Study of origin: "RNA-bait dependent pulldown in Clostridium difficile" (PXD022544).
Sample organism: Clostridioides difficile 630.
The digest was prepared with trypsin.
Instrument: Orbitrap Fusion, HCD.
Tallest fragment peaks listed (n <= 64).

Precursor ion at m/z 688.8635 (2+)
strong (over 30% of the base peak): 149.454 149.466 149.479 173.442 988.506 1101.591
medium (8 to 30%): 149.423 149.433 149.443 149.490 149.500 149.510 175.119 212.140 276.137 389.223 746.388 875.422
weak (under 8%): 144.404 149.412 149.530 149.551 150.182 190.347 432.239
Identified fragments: [(175.119, "y(1) +R"), (746.388, "y(6)"), (875.422, "y(7) +E"), (988.506, "y(8) +I"), (1101.591, "y(9) +L"), (276.137, "b(2) +M(+15.99)K"), (389.223, "b(3) +L"), (212.140, "b(2)-CH4SO")]
Peptide matches:
1. M(+15.99)KLIENNLTER, 99%
Mods: oxidation on M1; Molecular formula: C57H101N17O20S; Calculated monoisotopic mass: 1375.7130 Da; Bond coverage: 5 of 10; Source protein: Stage 0 sporulation protein,DNA-binding protein Spo0J-like (CD630_36730, Q181S5); Species: Clostridioides difficile; Residues whose order the peaks leave open: M1-K2, N6-E10